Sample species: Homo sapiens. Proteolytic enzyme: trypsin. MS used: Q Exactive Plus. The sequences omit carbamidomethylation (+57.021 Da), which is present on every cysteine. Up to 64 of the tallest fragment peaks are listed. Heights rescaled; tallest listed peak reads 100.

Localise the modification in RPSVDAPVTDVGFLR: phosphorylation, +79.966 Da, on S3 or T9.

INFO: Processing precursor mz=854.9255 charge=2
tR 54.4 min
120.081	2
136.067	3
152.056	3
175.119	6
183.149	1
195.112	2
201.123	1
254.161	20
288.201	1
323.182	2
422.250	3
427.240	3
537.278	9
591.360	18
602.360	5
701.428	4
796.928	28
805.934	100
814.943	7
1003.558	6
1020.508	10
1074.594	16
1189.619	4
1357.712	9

The site is S3, and the peptide is written RPS(ph)VDAPVTDVGFLR. The evidence from y9 at 1003.558, y10 at 1074.594 and y11 at 1189.619 fits S3 and not T9.

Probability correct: 99%
Annotated peaks: 120.08 is F immonium; 175.12 is y1; 201.12 is internal VT; 254.16 is b2; 288.20 is y2; 323.18 is b3-H3PO4; 422.25 is b4-H3PO4; 537.28 is b5-H3PO4; 591.36 is y5; 805.93 is precursor-H3PO4++; 1003.56 is y9; 1020.51 is b10-H3PO4; 1074.59 is y10; 1189.62 is y11; 1357.71 is y13-H3PO4